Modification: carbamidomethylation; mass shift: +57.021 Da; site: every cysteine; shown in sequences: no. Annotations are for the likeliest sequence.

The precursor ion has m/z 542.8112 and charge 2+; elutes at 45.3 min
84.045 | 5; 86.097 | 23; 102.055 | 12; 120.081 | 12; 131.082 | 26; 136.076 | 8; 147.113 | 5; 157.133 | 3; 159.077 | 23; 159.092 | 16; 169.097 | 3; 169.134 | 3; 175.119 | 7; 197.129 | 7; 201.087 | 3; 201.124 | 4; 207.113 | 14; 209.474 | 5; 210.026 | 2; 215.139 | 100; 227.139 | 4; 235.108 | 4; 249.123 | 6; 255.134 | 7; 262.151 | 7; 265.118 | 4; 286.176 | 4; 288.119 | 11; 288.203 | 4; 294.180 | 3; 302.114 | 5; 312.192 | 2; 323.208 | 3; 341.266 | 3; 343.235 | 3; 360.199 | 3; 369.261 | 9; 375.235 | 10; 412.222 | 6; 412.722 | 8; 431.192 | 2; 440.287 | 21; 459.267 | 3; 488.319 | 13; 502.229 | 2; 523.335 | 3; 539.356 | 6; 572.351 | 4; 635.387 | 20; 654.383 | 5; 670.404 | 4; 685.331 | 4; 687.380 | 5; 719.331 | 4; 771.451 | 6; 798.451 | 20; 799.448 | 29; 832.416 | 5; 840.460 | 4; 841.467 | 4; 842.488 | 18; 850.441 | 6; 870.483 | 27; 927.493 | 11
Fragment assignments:
  215.139 y2+ +PV
  286.176 y3+ +A
  369.261 b3+ +RLV
  523.335 b5+ +PG
  670.404 b6+ +F
  799.448 b7+ +E
  870.483 b8+ +A
  197.129 y2-H2O+
  341.266 a3+
  771.451 a7+
  842.488 a8+
  431.192 internal-PGFE
  502.229 internal-PGFEA
  84.045 imm(E-H2O)
  86.097 imm(L/I)
  102.055 imm(E)
  120.081 imm(F)
Sequence: RLVPGFEAPV (0.98)
Modifications: none
Chemical formula: C51H81N13O13
Monoisotopic mass: 1083.6077 Da
Explained intensity: 44%
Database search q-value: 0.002
Protein match: Glutamine synthetase (glnA, P77961)
Residues: 324-333
Precursor neutral mass: 1083.608 Da
Cleavage: one end was not made by the enzyme
Residues the ladder does not order: R1-V3, P4-G5, P9-V10

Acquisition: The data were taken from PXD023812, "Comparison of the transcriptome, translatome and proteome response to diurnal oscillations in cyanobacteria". organism=Synechocystis sp. PCC 6803 substr. GT-I. Experimental condition: strain: PCC 6803 substrain GT-I; material: cells; medium: BG-11; setting: turbidostat photobioreactor, artificial day-night light regime, 7% CO2. Digestion: trypsin. Spectra were recorded on Q Exactive HF using HCD fragmentation.